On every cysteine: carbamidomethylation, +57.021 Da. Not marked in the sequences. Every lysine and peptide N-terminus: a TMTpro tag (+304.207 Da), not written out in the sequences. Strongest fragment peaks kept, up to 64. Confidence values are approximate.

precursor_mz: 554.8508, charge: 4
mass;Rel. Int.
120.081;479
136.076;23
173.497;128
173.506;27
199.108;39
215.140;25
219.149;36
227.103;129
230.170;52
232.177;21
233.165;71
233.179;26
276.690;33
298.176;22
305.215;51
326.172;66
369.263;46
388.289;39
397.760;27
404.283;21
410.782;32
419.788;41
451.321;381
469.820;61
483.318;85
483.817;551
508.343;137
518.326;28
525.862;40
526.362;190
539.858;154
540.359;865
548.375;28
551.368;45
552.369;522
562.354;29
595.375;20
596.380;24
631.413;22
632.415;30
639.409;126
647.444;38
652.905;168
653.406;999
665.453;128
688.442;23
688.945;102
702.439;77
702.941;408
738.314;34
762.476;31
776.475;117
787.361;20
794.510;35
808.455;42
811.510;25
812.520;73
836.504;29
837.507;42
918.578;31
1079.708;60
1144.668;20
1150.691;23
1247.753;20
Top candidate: KTQIPEVFLTK 0.99
PTMs: only the fixed ones | Calculated mass: 2215.3762 Da | Precursor error: -0.9 ppm | Bond coverage: 9 of 10 | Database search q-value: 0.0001 | Source protein: Vitamin D-binding protein (GC, Q3MHN5) | Residues: 352-362 | Observed mass: 2215.374 Da | Residues the ladder does not order: P5-E6
Annotation:
120.081 → imm(F)
199.108 → internal-PE-CO
215.140 → internal-LT
227.103 → internal-PE
276.690 → y2++
305.215 → cleaved tag
326.172 → internal-PEV
369.263 → b1++
397.760 → y4-H2O++
410.782 → b2-H2O++
419.788 → b2++
451.321 → y1
483.817 → b3++
540.359 → b4++
552.369 → y2
647.444 → y3-H2O
653.406 → b6++
665.453 → y3
702.941 → b7++
776.475 → b8++
794.510 → y4-H2O
812.520 → y4
1079.708 → b4

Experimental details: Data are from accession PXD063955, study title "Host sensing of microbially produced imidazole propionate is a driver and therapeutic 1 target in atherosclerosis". Species: Mus musculus. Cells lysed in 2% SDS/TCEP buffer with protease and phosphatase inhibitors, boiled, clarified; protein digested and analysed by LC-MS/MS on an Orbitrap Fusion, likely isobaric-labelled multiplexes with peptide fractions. Protein digestion was performed with trypsin. MS instrument: Orbitrap Fusion | fragmentation: HCD.